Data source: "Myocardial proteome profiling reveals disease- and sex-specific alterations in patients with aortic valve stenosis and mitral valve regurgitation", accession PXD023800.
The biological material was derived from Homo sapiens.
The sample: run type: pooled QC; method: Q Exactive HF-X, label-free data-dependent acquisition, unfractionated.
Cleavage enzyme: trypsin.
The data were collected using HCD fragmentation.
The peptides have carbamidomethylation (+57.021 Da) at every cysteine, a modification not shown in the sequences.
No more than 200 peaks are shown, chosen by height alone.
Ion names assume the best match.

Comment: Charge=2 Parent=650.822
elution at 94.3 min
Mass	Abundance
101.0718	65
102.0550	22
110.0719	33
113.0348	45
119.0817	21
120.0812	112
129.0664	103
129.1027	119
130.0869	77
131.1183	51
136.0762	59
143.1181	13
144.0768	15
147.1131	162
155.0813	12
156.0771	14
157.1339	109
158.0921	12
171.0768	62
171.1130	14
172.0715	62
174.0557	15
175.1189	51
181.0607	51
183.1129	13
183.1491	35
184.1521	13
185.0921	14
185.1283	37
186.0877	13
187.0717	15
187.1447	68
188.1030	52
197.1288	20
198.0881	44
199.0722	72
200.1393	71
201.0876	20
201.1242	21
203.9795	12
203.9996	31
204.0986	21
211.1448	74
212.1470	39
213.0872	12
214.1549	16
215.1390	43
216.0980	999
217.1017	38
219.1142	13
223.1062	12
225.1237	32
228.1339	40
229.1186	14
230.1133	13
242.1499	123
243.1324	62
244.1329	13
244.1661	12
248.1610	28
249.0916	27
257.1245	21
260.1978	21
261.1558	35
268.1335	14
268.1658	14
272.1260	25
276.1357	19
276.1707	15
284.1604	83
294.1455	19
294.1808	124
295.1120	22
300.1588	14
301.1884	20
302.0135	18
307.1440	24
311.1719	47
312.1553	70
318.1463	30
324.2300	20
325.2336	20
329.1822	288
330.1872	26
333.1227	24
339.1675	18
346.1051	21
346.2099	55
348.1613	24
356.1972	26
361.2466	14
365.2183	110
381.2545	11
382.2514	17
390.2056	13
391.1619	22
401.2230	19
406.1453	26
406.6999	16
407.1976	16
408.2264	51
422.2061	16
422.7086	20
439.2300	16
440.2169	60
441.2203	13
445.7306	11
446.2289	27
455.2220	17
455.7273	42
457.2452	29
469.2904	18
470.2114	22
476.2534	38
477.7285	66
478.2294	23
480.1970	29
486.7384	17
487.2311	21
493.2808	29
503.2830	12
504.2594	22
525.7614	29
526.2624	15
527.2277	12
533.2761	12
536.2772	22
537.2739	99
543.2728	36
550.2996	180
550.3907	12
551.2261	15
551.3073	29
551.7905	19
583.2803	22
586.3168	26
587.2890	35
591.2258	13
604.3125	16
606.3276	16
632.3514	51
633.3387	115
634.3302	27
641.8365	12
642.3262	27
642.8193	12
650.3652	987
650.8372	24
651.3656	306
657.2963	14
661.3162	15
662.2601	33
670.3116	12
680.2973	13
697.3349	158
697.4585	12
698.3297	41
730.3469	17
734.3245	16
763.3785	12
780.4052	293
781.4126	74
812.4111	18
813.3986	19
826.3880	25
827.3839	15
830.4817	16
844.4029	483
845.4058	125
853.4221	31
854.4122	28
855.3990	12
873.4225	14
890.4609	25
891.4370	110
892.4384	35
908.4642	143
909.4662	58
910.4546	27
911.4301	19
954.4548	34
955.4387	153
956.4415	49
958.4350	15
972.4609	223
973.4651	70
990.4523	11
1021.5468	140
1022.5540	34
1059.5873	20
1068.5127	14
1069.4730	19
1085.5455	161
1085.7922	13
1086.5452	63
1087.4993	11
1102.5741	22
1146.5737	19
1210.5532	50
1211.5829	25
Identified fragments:
| m/z | ion |
|---|---|
| 147.1131 | y_1 |
| 294.1808 | y_2 |
| 365.2183 | y_3 |
| 493.2808 | y_4 |
| 550.2996 | y_5 |
| 697.3349 | y_6 |
| 844.4029 | y_7 |
| 422.7086 | y_7(2+) |
| 972.4609 | y_8 |
| 486.7384 | y_8(2+) |
| 1085.5455 | y_9 |
| 543.2728 | y_9(2+) |
| 216.0980 | b_2 |
| 329.1822 | b_3 |
| 457.2452 | b_4 |
| 604.3125 | b_5 |
| 129.1027 | y_1-H2O |
| 130.0869 | y_1-NH3 |
| 276.1707 | y_2-H2O |
| 476.2534 | y_4-NH3 |
| 533.2761 | y_5-NH3 |
| 633.3387 | y_6-CH4SO |
| 780.4052 | y_7-CH4SO |
| 908.4642 | y_8-CH4SO |
| 955.4387 | y_8-NH3 |
| 1021.5468 | y_9-CH4SO |
| 1068.5127 | y_9-NH3 |
| 198.0881 | b_2-H2O |
| 199.0722 | b_2-NH3 |
| 311.1719 | b_3-H2O |
| 312.1553 | b_3-NH3 |
| 439.2300 | b_4-H2O |
| 440.2169 | b_4-NH3 |
| 587.2890 | b_5-NH3 |
| 734.3245 | b_6-NH3 |
| 188.1030 | a_2 |
| 301.1884 | a_3 |
| 158.0921 | int. GQ-CO |
| 186.0877 | int. GQ |
| 200.1393 | int. NL-CO |
| 214.1549 | int. LQ-CO |
| 219.1142 | int. AF |
| 228.1339 | int. NL |
| 242.1499 | int. LQ |
| 257.1245 | int. GQA |
| 276.1357 | int. QF |
| 295.1120 | int. FM[Oxidation] |
| 333.1227 | int. M[Oxidation]GQ |
| 101.0718 | Q immonium |
| 120.0812 | F immonium |
| 217.1017 | b_2 M+1 |
| 330.1872 | b_3 M+1 |
| 441.2203 | b_4-NH3 M+1 |
| 551.3073 | y_5 M+1 |
| 781.4126 | y_7-CH4SO M+1 |
| 845.4058 | y_7 M+1 |
| 909.4662 | y_8-CH4SO M+1 |
| 956.4415 | y_8-NH3 M+1 |
| 973.4651 | y_8 M+1 |
| 1022.5540 | y_9-CH4SO M+1 |
| 1086.5452 | y_9 M+1 |
ID: TNLQFM[Oxidation]GQAFK
Match confidence: high, 99%
PTMs: oxidation on M6
Monoisotopic mass: 1299.6282 Da
Bonds covered: 9 of 10
Protein match: Titin (TTN, Q8WZ42)
Observed mass: 1299.629 Da